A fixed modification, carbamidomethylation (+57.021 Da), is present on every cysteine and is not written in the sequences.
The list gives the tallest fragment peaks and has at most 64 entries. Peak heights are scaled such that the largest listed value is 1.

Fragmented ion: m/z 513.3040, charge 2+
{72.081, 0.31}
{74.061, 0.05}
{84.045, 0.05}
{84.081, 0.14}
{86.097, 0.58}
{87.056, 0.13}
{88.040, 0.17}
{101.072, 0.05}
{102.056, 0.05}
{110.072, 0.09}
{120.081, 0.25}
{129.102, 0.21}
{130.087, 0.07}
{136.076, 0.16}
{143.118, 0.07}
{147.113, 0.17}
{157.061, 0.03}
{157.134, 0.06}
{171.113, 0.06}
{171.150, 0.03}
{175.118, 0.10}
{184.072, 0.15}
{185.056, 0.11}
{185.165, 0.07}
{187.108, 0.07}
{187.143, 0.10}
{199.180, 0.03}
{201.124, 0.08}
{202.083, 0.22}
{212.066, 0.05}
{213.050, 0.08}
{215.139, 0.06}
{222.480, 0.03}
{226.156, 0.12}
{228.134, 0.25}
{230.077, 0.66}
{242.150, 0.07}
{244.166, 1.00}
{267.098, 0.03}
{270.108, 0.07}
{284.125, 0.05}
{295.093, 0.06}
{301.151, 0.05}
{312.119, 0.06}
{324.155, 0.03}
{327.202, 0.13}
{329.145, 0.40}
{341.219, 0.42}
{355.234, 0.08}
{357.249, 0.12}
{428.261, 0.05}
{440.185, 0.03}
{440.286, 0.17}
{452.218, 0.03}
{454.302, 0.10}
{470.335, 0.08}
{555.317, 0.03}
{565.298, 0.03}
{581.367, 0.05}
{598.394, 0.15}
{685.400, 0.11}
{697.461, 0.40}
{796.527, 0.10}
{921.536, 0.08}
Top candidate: NDVVQLIPK (confidence 99%)
Modifications: none
Elemental formula: C46H80N12O14
Mass error: +1.7 ppm
Matched intensity: 75%
From protein: Chitin synthase (SMACR_07828, A0A8S8ZTH5)
Position in protein: 319-327
Taxon: Sordaria macrospora
Precursor neutral mass: 1024.593 Da
Residues the ladder does not order: N1-D2
Annotated peaks: [(72.081, "imm V"), (84.045, "imm Q-NH3"), (84.081, "imm K-NH3"), (86.097, "imm L/I"), (87.056, "a1"), (88.040, "imm D"), (101.072, "imm Q"), (129.102, "y1-H2O"), (130.087, "y1-NH3"), (147.113, "y1"), (202.083, "a2"), (212.066, "b2-H2O"), (213.050, "b2-NH3"), (226.156, "y2-H2O"), (228.134, "int. VQ"), (230.077, "b2"), (242.150, "int. QL"), (244.166, "y2"), (301.151, "a3"), (312.119, "b3-NH3"), (327.202, "int. VVQ"), (329.145, "b3"), (341.219, "int. VQL"), (355.234, "int. QLI"), (357.249, "y3"), (440.286, "int. VVQL"), (454.302, "int. VQLI"), (470.335, "y4"), (581.367, "y5-NH3"), (598.394, "y5"), (697.461, "y6"), (796.527, "y7")]

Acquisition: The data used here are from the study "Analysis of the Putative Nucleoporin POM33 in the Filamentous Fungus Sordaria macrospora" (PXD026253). The sample was taken from Sordaria macrospora. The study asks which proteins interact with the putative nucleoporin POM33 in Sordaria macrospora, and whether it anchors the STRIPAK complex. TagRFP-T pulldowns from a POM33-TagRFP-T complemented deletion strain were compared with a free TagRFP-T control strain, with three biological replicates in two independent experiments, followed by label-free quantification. Digestion enzyme: trypsin. Mass spectrometer: Q Exactive HF. Where isotope peaks gave a fragment's charge, it was converted to its singly charged m/z.